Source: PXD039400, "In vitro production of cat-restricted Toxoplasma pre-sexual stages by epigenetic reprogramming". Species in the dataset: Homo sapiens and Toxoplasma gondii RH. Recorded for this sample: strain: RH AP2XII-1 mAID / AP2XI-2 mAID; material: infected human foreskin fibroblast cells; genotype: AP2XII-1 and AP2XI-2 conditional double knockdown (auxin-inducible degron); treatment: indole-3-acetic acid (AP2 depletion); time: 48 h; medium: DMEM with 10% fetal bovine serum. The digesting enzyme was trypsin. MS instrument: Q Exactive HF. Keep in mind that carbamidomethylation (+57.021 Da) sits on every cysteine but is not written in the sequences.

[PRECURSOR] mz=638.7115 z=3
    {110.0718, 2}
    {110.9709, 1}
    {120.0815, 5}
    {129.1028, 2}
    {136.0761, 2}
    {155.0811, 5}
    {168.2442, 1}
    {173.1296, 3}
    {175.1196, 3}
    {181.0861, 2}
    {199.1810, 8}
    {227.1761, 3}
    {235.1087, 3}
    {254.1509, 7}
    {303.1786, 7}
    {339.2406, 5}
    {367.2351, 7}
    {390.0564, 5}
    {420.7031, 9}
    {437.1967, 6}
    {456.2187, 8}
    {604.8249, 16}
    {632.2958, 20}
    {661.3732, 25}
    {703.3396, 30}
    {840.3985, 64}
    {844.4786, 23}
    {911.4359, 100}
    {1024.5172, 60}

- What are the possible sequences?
  LLPGVLLALLAHAAEEQR (confidence 99%)

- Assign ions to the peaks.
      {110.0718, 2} [immonium H]
    {110.9709, 1} [none]
    {120.0815, 5} [none]
    {129.1028, 2} [none]
    {136.0761, 2} [none]
    {155.0811, 5} [int(PG)]
    {168.2442, 1} [none]
    {173.1296, 3} [none]
    {175.1196, 3} [y1]
    {181.0861, 2} [none]
    {199.1810, 8} [a2]
    {227.1761, 3} [b2]
    {235.1087, 3} [none]
    {254.1509, 7} [int(PGV)]
    {303.1786, 7} [y2]
    {339.2406, 5} [none]
    {367.2351, 7} [int(LPGV)]
    {390.0564, 5} [none]
    {420.7031, 9} [y7^2+]
    {437.1967, 6} [none]
    {456.2187, 8} [y8^2+]
    {604.8249, 16} [y11^2+]
    {632.2958, 20} [y5]
    {661.3732, 25} [y12^2+]
    {703.3396, 30} [y6]
    {840.3985, 64} [y7]
    {844.4786, 23} [y16^2+]
    {911.4359, 100} [y8]
    {1024.5172, 60} [y9]

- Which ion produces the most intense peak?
  The annotation at m/z 911.4359 is y8, which stands for the last 8 residues (AHAAEEQR), charge 1+.

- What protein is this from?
  non-specific serine/threonine protein kinase (BN1205_001420, A0A0F7V7V3, Toxoplasma gondii), residues 405 to 422; number of other genes with the same peptide: 1.